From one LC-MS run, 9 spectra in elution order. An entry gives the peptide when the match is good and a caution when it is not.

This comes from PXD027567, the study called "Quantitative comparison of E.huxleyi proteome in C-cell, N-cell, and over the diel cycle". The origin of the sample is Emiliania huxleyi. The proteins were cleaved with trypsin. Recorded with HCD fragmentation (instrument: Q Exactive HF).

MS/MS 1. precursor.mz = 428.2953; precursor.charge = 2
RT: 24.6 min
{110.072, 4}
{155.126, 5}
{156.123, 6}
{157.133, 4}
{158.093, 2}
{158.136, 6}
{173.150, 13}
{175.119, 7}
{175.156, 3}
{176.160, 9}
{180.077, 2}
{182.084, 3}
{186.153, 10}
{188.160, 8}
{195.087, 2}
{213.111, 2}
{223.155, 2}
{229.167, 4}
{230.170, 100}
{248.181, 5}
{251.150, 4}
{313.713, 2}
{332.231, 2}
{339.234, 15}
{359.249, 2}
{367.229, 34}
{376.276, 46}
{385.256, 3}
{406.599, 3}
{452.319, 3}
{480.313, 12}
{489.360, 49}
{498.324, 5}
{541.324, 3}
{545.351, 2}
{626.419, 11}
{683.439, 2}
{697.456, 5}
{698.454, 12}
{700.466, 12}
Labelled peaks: none made
Top candidate: no reliable match

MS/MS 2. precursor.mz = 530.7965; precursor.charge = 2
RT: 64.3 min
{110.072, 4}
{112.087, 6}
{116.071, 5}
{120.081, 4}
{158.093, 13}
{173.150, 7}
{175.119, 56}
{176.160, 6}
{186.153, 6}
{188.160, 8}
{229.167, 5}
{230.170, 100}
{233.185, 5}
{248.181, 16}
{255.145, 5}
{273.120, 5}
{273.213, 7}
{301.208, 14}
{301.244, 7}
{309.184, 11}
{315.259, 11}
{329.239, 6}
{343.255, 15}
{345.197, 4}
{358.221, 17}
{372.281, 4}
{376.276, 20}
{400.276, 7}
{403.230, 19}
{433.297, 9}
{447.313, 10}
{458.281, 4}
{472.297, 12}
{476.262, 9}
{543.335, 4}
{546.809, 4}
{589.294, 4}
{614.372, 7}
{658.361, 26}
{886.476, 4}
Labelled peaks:
112.087: R-NH3 immonium
158.093: y1-NH3
175.119: y1
230.170: tag ion
273.120: y2-NH3
315.259: a1
343.255: b1
403.230: y3
472.297: b2
543.335: b3
589.294: y5
658.361: b4
886.476: b6
Top candidate: [TMT6plex]-IEADLDR
Confidence: low

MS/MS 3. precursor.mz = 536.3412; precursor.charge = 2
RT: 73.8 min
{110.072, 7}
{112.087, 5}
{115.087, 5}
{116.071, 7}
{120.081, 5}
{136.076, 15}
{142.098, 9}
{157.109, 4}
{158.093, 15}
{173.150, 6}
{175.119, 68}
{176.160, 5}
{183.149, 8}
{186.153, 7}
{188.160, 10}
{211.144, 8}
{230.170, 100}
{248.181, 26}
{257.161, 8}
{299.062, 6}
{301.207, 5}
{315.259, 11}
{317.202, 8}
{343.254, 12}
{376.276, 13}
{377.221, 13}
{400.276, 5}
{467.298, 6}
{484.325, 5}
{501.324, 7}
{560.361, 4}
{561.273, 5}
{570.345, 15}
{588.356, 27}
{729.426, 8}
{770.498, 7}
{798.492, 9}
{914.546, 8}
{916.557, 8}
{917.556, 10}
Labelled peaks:
112.087: R-NH3 immonium
157.109: y1-H2O
158.093: y1-NH3
175.119: y1
230.170: tag ion
257.161: y2-NH3
315.259: a1
343.254: b1
400.276: b2
467.298: y4-NH3
484.325: y4
501.324: b3
560.361: a4
570.345: b4-H2O
588.356: b4
729.426: y7
770.498: a6
798.492: b6
Top candidate: [TMT6plex]-LGTSPIVR
Confidence: high
PTMs: a TMT 6/10/11-plex tag on the N-terminus; Theoretical neutral mass: 1070.6651 Da; Precursor error: +2.6 ppm

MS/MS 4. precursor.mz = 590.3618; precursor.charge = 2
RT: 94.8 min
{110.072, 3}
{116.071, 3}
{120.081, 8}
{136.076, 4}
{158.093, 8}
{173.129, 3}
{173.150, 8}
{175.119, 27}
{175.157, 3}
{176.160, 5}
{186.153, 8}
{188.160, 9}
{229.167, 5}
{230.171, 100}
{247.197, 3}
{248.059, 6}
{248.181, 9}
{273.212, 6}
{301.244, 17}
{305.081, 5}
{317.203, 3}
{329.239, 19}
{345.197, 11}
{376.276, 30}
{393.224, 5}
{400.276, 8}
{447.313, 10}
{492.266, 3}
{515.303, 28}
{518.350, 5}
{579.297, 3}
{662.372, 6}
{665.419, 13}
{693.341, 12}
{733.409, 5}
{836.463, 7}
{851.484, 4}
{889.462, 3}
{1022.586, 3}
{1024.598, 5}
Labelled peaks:
120.081: F immonium
230.171: tag ion
301.244: a1
329.239: b1
376.276: y1
400.276: b2
447.313: y2
515.303: b3
518.350: y3
662.372: b4
665.419: y4
733.409: b5
851.484: y6
Top candidate: [TMT6plex]-VADFAAK[TMT6plex]
Confidence: high
PTMs: a TMT 6/10/11-plex tag on the N-terminus and a TMT 6/10/11-plex tag on K7; Theoretical neutral mass: 1178.7065 Da; Precursor error: +2.2 ppm

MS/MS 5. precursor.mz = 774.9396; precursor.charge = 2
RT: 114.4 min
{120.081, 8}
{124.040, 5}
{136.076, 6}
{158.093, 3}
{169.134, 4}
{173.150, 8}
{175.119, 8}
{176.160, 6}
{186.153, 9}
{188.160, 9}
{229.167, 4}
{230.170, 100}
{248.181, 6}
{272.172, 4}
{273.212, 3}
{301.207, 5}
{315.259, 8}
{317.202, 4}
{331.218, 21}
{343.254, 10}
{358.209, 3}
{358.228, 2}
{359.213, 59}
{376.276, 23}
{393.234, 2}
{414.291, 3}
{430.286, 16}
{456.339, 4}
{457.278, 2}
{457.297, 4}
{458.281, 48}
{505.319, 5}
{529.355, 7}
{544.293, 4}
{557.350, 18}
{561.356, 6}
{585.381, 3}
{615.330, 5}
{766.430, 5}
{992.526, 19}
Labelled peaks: none made
Top candidate: unknown

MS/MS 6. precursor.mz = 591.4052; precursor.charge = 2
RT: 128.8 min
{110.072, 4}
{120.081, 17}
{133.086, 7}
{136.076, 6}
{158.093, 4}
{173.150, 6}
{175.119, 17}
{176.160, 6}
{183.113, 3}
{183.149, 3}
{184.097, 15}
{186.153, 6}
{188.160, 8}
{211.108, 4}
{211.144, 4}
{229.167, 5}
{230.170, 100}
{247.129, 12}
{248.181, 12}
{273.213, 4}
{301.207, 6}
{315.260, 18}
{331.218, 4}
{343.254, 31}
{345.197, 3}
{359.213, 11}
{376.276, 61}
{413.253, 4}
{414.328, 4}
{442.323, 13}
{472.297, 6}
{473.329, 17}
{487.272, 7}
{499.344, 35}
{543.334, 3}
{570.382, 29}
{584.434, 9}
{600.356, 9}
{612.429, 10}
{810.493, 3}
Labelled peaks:
183.149: int IP-CO
211.144: int IP
230.170: tag ion
315.260: a1
343.254: b1
376.276: y1
414.328: a2
442.323: b2
473.329: y2
499.344: b3
570.382: y3
584.434: a4
612.429: b4
Top candidate: [TMT6plex]-LVGIPPK[TMT6plex]
Confidence: high
PTMs: a TMT 6/10/11-plex tag on the N-terminus and a TMT 6/10/11-plex tag on K7; Theoretical neutral mass: 1180.7949 Da; Precursor error: +0.8 ppm

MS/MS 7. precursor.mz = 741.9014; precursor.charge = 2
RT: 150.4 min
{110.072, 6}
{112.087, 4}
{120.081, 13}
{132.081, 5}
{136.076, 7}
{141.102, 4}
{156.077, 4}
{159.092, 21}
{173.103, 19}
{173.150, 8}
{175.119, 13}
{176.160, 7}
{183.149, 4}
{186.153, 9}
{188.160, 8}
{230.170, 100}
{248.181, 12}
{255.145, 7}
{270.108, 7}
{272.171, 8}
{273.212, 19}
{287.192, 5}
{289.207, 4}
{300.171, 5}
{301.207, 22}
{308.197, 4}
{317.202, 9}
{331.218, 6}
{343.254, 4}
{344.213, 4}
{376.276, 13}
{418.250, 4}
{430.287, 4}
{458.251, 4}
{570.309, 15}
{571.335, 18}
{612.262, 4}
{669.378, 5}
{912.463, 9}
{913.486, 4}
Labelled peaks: none made
Top candidate: unknown

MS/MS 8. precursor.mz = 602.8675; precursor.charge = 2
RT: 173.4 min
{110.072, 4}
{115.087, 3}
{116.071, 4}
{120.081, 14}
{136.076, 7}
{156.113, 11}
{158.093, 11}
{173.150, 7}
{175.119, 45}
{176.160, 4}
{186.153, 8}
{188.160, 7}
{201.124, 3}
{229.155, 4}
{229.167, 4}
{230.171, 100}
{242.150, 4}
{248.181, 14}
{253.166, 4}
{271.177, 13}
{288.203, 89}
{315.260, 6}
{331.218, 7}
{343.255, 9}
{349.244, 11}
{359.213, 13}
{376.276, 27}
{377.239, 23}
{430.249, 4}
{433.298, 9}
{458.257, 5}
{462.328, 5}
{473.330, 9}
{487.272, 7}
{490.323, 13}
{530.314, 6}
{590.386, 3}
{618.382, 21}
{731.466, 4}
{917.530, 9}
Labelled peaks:
120.081: F immonium
158.093: y1-NH3
175.119: y1
230.171: tag ion
242.150: int IQ
271.177: y2-NH3
288.203: y2
349.244: a1
377.239: b1
462.328: a2
490.323: b2
590.386: a3
618.382: b3
731.466: b4
917.530: b6
Top candidate: [TMT6plex]-FIQIADLR
Confidence: moderate

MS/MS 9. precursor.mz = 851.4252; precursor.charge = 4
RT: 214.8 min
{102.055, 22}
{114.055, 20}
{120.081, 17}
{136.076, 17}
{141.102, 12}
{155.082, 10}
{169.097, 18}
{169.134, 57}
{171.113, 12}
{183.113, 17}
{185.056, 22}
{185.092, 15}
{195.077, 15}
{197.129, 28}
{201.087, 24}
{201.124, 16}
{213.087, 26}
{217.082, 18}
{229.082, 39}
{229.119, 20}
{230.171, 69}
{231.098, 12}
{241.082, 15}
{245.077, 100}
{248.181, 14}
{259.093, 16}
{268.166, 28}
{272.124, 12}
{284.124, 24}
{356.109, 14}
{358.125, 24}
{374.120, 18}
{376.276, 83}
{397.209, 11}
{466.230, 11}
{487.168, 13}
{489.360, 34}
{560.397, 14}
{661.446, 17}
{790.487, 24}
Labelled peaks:
102.055: E immonium
114.055: b1
201.087: a2
229.082: b2
230.171: tag ion
268.166: int APV
272.124: int AEA
356.109: int DEE-H2O
358.125: b3
374.120: int DEE
376.276: y1
397.209: int PVAE
487.168: b4
489.360: y2
560.397: y3
661.446: y4
790.487: y5
Top candidate: [Acetyl]-ADEETTEVEVAETAPVAEAPAVM[Oxidation]DVETALK[TMT6plex]
Confidence: high
PTMs: acetylation on the N-terminus, oxidation on M23 and a TMT 6/10/11-plex tag on K30; Theoretical neutral mass: 3401.6486 Da; Precursor error: +6.8 ppm; Source protein: 40S ribosomal protein S12 (EHUX00137_LOCUS3954, R1CH68)